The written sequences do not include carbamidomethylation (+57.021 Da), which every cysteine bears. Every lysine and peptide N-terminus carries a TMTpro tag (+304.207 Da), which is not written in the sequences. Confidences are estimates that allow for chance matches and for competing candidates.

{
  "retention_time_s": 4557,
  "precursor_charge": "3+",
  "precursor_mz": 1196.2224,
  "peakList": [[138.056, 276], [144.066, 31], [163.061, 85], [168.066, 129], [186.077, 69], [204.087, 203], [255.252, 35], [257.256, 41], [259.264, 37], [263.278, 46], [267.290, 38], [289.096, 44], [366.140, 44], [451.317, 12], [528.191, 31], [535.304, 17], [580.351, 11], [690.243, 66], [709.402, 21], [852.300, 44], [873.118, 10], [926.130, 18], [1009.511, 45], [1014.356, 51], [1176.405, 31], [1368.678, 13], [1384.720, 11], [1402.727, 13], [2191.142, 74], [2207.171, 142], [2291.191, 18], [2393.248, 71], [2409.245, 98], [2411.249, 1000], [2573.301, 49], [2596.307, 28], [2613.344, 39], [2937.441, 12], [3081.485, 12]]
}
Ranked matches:
1. TEPPLN(HexNAc2Hex6)ATAGDQEEK - 0.90
PTMs: an N-glycan of composition HexNAc2Hex6 on N6; Elemental formula: C134[13C]14H242N22[15N]4O74; Precursor error: +3.6 ppm; Explained intensity: 63%; Measured neutral mass: 3585.645 Da; Residues whose order the peaks leave open: T1-E2, P3-A9, G10-Q12
Fragment ions: 138.056 -> oxonium HexNAc fragment, 144.066 -> oxonium HexNAc fragment, 168.066 -> oxonium HexNAc-2H2O, 186.077 -> oxonium HexNAc-H2O, 204.087 -> oxonium HexNAc, 366.140 -> oxonium HexHexNAc, 451.317 -> y1, 528.191 -> oxonium Hex2HexNAc, 535.304 -> b2, 580.351 -> y2, 709.402 -> y3, 926.130 -> Y3+++, 1009.511 -> y6, 2411.249 -> Y1

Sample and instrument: The sample was sourced from Cricetulus griseus. The enzyme used for digestion was trypsin. The mass spectrometer used for acquisition was timsTOF Pro.